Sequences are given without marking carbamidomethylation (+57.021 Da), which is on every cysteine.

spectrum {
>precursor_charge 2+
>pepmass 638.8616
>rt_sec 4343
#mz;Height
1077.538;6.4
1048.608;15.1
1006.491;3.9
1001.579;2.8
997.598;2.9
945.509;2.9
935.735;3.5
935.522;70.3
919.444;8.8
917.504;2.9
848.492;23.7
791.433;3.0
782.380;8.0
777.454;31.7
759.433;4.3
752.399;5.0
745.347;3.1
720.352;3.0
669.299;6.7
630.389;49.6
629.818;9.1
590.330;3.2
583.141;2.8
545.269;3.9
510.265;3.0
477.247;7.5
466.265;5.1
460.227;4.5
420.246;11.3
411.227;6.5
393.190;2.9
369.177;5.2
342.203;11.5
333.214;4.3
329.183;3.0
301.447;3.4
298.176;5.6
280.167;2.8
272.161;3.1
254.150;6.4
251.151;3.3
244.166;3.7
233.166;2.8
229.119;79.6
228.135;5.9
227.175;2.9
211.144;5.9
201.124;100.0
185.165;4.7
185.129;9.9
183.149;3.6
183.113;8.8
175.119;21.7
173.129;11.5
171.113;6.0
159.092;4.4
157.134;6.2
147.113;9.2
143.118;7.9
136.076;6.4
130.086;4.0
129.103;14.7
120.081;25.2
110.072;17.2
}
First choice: DLLSAFPLSSVK
Chance of being right: 99%
Modifications: none
Elemental formula: C59H97N13O18
Bonds covered: 8 of 11
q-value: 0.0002
Source protein: RRP12-like protein (rrp12, Q4KMF4)
Order not shown by the fragments: D1-L2, P7-L8, S10-V11
Peak labels: 147.113 y1, 333.214 y3, 420.246 y4, 630.389 y6, 777.454 y7, 848.492 y8, 935.522 y9, 1048.608 y10, 229.119 b2, 342.203 b3, 129.103 y1-H2O, 130.086 y1-NH3, 917.504 y9-H2O, 411.227 b4-H2O, 201.124 a2, 183.149 int(PL-CO), 211.144 int(PL), 227.175 int(LL), 254.150 int(LSA-H2O), 272.161 int(LSA), 280.167 int(PLS-H2O), 298.176 int(PLS), 120.081 F immonium

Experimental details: The origin of the sample is Danio rerio. Protease for the digest: trypsin. The instrument was Q Exactive HF, and the fragmentation method was HCD.